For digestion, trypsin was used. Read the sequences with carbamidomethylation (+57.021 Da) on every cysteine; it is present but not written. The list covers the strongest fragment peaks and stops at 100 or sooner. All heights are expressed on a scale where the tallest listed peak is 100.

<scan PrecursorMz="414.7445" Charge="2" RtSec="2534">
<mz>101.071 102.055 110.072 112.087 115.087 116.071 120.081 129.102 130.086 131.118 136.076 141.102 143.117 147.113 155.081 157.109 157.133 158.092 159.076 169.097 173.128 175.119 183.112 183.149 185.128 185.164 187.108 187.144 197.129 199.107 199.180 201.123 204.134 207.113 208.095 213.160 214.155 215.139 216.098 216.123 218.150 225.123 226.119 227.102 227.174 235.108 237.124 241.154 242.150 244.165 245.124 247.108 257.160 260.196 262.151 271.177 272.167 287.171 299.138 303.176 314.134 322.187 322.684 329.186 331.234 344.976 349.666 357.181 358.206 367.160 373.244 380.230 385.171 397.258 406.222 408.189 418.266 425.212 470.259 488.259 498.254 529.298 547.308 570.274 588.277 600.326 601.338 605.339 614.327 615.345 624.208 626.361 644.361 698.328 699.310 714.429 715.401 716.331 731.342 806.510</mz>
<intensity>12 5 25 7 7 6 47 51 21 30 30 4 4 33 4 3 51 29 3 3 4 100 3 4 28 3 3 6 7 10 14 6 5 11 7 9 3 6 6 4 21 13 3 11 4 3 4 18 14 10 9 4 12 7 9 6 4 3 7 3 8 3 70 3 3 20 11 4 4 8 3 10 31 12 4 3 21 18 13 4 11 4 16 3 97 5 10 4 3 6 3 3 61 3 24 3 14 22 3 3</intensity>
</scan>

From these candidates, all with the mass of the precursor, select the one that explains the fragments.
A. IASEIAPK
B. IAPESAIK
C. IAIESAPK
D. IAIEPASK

B = IAPESAIK. The matched b and y ions number 7 for A, 11 for B, 7 for C and 6 for D.

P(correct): 98%
Peak annotations: y6^2 322.68, y6 644.36, y1-H2O 129.10, a2 157.13, y1 147.11, internal APES 385.17, b2 185.13, y4 418.27, y1-NH3 130.09, y5 547.31, y7 715.40, a5 470.26, b5 498.25, internal PES 314.13, y2 260.20, y4-NH3^2 201.12, Imm-E 102.06, y7^2 358.21, y5-H2O 529.30, y3 331.23